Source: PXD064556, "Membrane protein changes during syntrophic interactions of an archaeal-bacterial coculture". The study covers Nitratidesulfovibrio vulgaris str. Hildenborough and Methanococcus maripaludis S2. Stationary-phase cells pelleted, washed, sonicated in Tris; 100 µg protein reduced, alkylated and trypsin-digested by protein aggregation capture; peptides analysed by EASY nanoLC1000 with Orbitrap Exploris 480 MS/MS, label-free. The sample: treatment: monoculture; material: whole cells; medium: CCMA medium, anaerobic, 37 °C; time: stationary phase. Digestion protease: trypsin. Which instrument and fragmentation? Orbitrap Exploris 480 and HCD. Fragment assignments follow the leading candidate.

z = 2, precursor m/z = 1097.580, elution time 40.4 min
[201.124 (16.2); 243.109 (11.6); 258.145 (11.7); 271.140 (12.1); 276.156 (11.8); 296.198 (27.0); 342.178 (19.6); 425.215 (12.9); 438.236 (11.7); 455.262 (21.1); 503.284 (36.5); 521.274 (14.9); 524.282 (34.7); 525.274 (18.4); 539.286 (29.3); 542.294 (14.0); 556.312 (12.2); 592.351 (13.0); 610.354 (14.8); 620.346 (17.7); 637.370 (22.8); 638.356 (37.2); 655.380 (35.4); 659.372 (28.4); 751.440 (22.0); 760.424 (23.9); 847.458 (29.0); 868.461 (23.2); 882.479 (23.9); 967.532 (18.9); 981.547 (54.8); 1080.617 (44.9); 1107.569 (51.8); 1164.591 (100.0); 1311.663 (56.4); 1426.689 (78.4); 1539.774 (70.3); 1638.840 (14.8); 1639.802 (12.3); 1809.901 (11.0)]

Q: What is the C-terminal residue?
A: Residue: lysine (K).

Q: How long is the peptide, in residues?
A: Peptide length = 21 residues.

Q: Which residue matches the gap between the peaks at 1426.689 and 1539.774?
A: They sit 113.085 apart, and that matches leucine or isoleucine (L/I) (residue mass 113.084).

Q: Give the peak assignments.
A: 276.156 y2 +EK; 503.284 y4 +NI; 659.372 y6 +GV; 760.424 y7 +T; 847.458 y8 +S; 1107.569 y10 +PY; 1164.591 y11 +G; 1311.663 y12 +F; 1426.689 y13 +D; 1539.774 y14 +I; 1638.840 y15 +V; 1809.901 y17 +GN; 201.124 b2 +LS; 556.312 b6; 655.380 b7 +V; 258.145 y2-H2O; 296.198 b3-H2O; 539.286 b6-NH3; 637.370 b7-H2O; 638.356 b7-NH3; 751.440 b8-NH3; 243.109 AGN internal; 271.140 GNV internal; 342.178 AGNV internal

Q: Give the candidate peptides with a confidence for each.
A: LSIAGNVIDFGPYSTGVNIEK [secure, 99%]

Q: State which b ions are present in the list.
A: b2, b6 and b7.